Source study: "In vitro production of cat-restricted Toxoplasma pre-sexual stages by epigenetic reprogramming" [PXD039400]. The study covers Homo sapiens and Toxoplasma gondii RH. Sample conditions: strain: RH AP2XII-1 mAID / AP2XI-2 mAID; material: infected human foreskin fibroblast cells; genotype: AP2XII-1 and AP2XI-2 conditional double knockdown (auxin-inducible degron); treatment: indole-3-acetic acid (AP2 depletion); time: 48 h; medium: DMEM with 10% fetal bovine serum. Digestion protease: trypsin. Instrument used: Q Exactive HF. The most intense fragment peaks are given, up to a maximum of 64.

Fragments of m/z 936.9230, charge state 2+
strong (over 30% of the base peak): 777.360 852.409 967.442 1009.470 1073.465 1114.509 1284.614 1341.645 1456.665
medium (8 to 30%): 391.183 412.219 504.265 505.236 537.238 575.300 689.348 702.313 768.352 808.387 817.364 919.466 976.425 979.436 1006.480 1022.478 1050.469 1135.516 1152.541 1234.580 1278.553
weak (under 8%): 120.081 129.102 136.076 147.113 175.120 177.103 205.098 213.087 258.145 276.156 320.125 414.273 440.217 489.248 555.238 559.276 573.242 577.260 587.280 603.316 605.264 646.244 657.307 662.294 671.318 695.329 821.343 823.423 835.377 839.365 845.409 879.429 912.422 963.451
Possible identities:
  GFDPN[Deamidated]GGIFDYNALDEK [99%]
Formula: C84H117N19O30
Monoisotopic mass: 1871.8214 Da
Mass error: +5.4 ppm
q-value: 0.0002
Protein's organism: Toxoplasma gondii
Annotated peaks:
147.11: y1 +K
276.16: y2 +E
391.18: y3 +D
504.27: y4 +L
575.30: y5 +A
689.35: y6 +N
852.41: y7 +Y
967.44: y8 +D
1114.51: y9 +F
1284.61: y11 +GI
1341.65: y12 +G
671.32: y12++
1456.67: y13 +N[Deamidated]
777.36: y14++ +P
205.10: b2 +GF
320.13: b3 +D
646.24: b7
129.10: y1-H2O
258.15: y2-H2O
835.38: y7-NH3
768.35: y14-H2O++
177.10: a2
213.09: internal DP
440.22: internal PN[Deamidated]GGI
587.28: internal PN[Deamidated]GGIF
120.08: immonium F
136.08: immonium Y